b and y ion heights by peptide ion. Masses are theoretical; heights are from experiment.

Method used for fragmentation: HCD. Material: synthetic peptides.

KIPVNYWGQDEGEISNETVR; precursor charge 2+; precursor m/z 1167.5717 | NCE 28
175.12,5.9 = y(1)+
375.24,2.9 = y(3)+
618.32,2.9 = y(5)+
705.35,14.7 = y(6)+
715.41,5.9 = b(6)+
818.44,8.8 = y(7)+
901.49,5.9 = b(7)+
1004.50,11.8 = y(9)+
1046.98,100.0 = y(18)++
1103.52,5.9 = y(19)++
1133.54,11.8 = y(10)+
1201.60,5.9 = b(10)+
1248.57,8.8 = y(11)+
1376.63,2.9 = y(12)+
1433.65,20.6 = y(13)+
1619.73,5.9 = y(14)+

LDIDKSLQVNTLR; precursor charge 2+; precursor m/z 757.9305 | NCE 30
175.12,10.0 = y(1)+
229.12,24.0 = b(2)+
288.20,3.0 = y(2)+
342.20,6.0 = b(3)+
389.25,5.0 = y(3)+
457.23,16.0 = b(4)+
503.29,19.0 = y(4)+
529.82,31.0 = y(9)++
585.32,8.0 = b(5)+
587.33,25.0 = y(10)++
602.36,22.0 = y(5)+
643.88,49.0 = y(11)++
672.36,12.0 = b(6)+
701.39,21.0 = y(12)++
730.42,37.0 = y(6)+
785.44,4.0 = b(7)+
843.50,39.0 = y(7)+
913.50,8.0 = b(8)+
930.54,100.0 = y(8)+
1012.57,3.0 = b(9)+
1058.63,20.0 = y(9)+
1173.66,23.0 = y(10)+
1286.74,3.0 = y(11)+

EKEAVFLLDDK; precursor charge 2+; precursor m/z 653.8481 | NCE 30
147.11,32.0 = y(1)+
258.14,17.0 = b(2)+
262.14,45.0 = y(2)+
377.17,31.0 = y(3)+
387.19,23.0 = b(3)+
458.22,12.0 = b(4)+
490.25,41.0 = y(4)+
557.29,7.0 = b(5)+
589.33,33.0 = y(10)++
603.33,31.0 = y(5)+
750.40,100.0 = y(6)+
849.47,51.0 = y(7)+
920.51,64.0 = y(8)+
1049.55,89.0 = y(9)+

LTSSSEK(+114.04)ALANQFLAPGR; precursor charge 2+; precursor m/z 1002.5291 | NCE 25
232.14,3.0 = y(2)+
329.19,100.0 = y(3)+
400.23,44.0 = y(4)+
513.31,12.0 = y(5)+
660.38,13.0 = y(6)+
788.44,9.0 = y(7)+
808.43,6.0 = y(14)++
847.42,12.0 = b(7)+
851.95,4.0 = y(15)++
895.46,13.0 = y(16)++
902.48,26.0 = y(8)+
918.45,15.0 = b(8)+
945.99,13.0 = y(17)++
973.52,35.0 = y(9)+
1031.54,18.0 = b(9)+
1086.61,28.0 = y(10)+
1102.57,19.0 = b(10)+
1157.64,33.0 = y(11)+
1216.62,4.0 = b(11)+
1344.68,4.0 = b(12)+
1399.78,9.0 = y(12)+
1491.74,6.0 = b(13)+
1528.82,4.0 = y(13)+
1604.83,13.0 = b(14)+
1675.86,24.0 = b(15)+

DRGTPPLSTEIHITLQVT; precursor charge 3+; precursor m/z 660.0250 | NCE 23
120.07,18.9 = y(1)+
219.13,16.2 = y(2)+
652.83,2.7 = b(12)++
709.38,5.4 = b(13)++
759.90,10.8 = b(14)++
816.44,16.2 = b(15)++
880.47,100.0 = b(16)++
930.00,27.0 = b(17)++

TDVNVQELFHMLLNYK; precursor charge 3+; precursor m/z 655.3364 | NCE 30
147.11,10.0 = y(1)+
217.08,100.0 = b(2)+
310.18,23.0 = y(2)+
316.15,16.0 = b(3)+
424.22,24.0 = y(3)+
430.19,15.0 = b(4)+
459.75,16.0 = y(7)++
529.26,11.0 = b(5)+
533.28,11.0 = y(8)++
537.30,18.0 = y(4)+
589.82,13.0 = y(9)++
650.39,16.0 = y(5)+
654.34,26.0 = y(10)++
718.37,43.0 = y(11)++
767.91,57.0 = y(12)++
781.43,31.0 = y(6)+
824.93,100.0 = y(13)++
874.46,66.0 = y(14)++
918.49,37.0 = y(7)+
931.98,18.0 = y(15)++
1065.56,33.0 = y(8)+
1178.64,23.0 = y(9)+
1307.68,20.0 = y(10)+
1435.74,9.0 = y(11)+

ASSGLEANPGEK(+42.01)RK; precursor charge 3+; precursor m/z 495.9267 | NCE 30
147.11,2.0 = y(1)+
159.08,26.0 = b(2)+
303.13,2.0 = b(4)+
303.21,2.0 = y(2)+
378.72,29.0 = y(6)++
416.21,1.0 = b(5)+
435.74,14.0 = y(7)++
471.26,35.0 = y(8)++
473.32,6.0 = y(3)+
535.78,83.0 = y(9)++
592.33,28.0 = y(10)++
602.36,3.0 = y(4)+
620.84,69.0 = y(11)++
659.38,7.0 = y(5)+
664.35,100.0 = y(12)++
707.87,24.0 = y(13)++
756.44,54.0 = y(6)+
870.48,15.0 = y(7)+
941.52,12.0 = y(8)+
1070.56,6.0 = y(9)+

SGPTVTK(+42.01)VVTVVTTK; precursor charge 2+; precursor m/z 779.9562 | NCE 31
147.11,5.0 = y(1)+
242.11,4.0 = b(3)+
248.16,9.0 = y(2)+
343.16,10.0 = b(4)+
349.21,20.0 = y(3)+
442.23,8.0 = b(5)+
448.28,19.0 = y(4)+
543.28,3.0 = b(6)+
547.34,9.0 = y(5)+
559.34,4.0 = y(10)++
648.39,21.0 = y(6)+
707.93,23.0 = y(13)++
713.38,4.0 = b(7)+
736.44,2.0 = y(14)++
747.46,30.0 = y(7)+
812.45,4.0 = b(8)+
846.53,34.0 = y(8)+
911.52,1.0 = b(9)+
1016.64,29.0 = y(9)+
1117.68,100.0 = y(10)+
1216.75,21.0 = y(11)+
1317.80,7.0 = y(12)+

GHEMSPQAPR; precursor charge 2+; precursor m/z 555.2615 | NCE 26
175.12,2.0 = y(1)+
195.09,84.0 = b(2)+
272.17,9.0 = y(2)+
324.13,55.0 = b(3)+
343.21,4.0 = y(3)+
455.17,16.0 = b(4)+
526.75,13.0 = y(9)++
542.20,19.0 = b(5)+
568.32,38.0 = y(5)+
655.35,40.0 = y(6)+
767.31,3.0 = b(7)+
786.39,62.0 = y(7)+
838.35,5.0 = b(8)+
915.44,100.0 = y(8)+

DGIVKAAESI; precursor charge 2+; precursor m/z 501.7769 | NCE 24
132.10,37.0 = y(1)+
173.06,5.0 = b(2)+
219.13,61.0 = y(2)+
286.14,46.0 = b(3)+
348.18,3.0 = y(3)+
385.21,12.0 = b(4)+
392.71,2.0 = b(8)++
415.75,8.0 = y(8)++
436.23,4.0 = b(9)++
490.25,4.0 = y(5)+
513.30,2.0 = b(5)+
584.34,4.0 = b(6)+
618.35,33.0 = y(6)+
655.38,11.0 = b(7)+
717.41,100.0 = y(7)+
784.42,46.0 = b(8)+
830.50,3.0 = y(8)+
871.45,40.0 = b(9)+

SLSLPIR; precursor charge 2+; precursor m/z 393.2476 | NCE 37
175.12,43.0 = y(1)+
201.12,27.0 = b(2)+
288.16,4.0 = b(3)+
288.20,4.0 = y(2)+
385.26,50.0 = y(3)+
498.34,14.0 = y(4)+
585.37,100.0 = y(5)+
698.46,2.0 = y(6)+

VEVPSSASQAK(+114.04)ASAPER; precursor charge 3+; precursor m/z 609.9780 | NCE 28
175.12,2.0 = y(1)+
229.12,54.0 = b(2)+
328.19,9.0 = b(3)+
401.21,9.0 = y(3)+
436.73,2.0 = y(7)++
472.25,6.0 = y(4)+
559.28,10.0 = y(5)+
579.80,2.0 = y(10)++
615.32,1.0 = y(11)++
630.32,12.0 = y(6)+
658.83,5.0 = y(12)++
702.35,6.0 = y(13)++
750.87,100.0 = y(14)++
800.41,21.0 = y(15)++
864.93,1.0 = y(16)++
872.46,6.0 = y(7)+
943.50,7.0 = y(8)+
1071.55,3.0 = y(9)+
1158.59,4.0 = y(10)+
1229.62,1.0 = y(11)+
1403.69,1.0 = y(13)+

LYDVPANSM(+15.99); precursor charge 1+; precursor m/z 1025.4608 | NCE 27
166.05,1.0 = y(1)+
253.09,2.0 = y(2)+
277.15,2.0 = b(2)+
367.13,5.0 = y(3)+
392.18,14.0 = b(3)+
438.17,2.0 = y(4)+
491.25,3.0 = b(4)+
535.22,100.0 = y(5)+
588.30,1.0 = b(5)+
634.29,4.0 = y(6)+
659.34,1.0 = b(6)+
773.38,1.0 = b(7)+
860.41,1.0 = b(8)+